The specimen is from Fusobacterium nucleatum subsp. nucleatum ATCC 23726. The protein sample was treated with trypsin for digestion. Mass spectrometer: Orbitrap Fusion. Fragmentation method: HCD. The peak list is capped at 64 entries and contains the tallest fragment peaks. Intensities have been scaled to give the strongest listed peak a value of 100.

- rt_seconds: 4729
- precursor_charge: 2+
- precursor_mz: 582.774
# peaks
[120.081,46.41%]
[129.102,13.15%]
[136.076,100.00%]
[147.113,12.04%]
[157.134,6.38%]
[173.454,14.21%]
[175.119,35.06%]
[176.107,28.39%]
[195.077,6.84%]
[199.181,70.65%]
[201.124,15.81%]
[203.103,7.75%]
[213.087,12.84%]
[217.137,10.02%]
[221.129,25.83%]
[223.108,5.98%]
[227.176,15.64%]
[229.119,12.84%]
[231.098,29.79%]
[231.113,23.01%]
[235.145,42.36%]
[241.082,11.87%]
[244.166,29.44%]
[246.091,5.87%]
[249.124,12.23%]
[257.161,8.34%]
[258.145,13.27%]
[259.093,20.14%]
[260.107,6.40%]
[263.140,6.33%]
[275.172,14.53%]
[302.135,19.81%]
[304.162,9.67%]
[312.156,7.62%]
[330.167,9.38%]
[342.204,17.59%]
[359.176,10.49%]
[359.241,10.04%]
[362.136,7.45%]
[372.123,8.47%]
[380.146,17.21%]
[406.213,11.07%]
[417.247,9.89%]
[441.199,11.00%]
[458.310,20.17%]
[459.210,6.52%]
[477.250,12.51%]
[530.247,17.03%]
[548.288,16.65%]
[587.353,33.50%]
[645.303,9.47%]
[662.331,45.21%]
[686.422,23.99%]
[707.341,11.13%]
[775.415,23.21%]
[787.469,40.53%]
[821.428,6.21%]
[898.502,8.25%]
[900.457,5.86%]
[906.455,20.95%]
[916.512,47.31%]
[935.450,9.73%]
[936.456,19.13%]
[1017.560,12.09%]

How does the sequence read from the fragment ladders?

The neutral mass of the precursor (m/z 582.774, 2+) is 1163.533 Da.

From a start of water plus a proton (19.018), the y ions read from the C-terminal end:
y1 175.119: +156.101 = R
y2 304.162: +129.043 = E
y3 417.247: +113.085 = L/I
y4 548.288: +131.041 = M
y5 662.331: +114.043 = N
y6 775.415: +113.084 = L/I
y7 906.455: +131.040 = M
Difference between MH+ and the last y ion: 258.09 = maybe E + E

Combined: (258.09 Da)MLNMLER. These steps give only the mass of each gap. Read L as L or I.

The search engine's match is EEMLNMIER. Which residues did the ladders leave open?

Gap 258.09 -> EE (258.085)
Whole peptide: calculated 1163.531 Da, measured 1163.533.

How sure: 0.99
Fragment ions: [(175.119, "y1"), (231.098, "a2"), (241.082, "b2-H2O"), (259.093, "b2"), (304.162, "y2"), (359.176, "internal MLN"), (362.136, "a3"), (372.123, "b3-H2O"), (417.247, "y3"), (548.288, "y4"), (645.303, "y5-NH3"), (662.331, "y5"), (775.415, "y6"), (906.455, "y7")]
Probably mixed in: IIDITEAMQK/2 at m/z 581.31, with y1 147.113, b2 227.176, y2 275.172, b3 342.204, y3 406.213, y4 477.250, y6 707.341, y8 935.450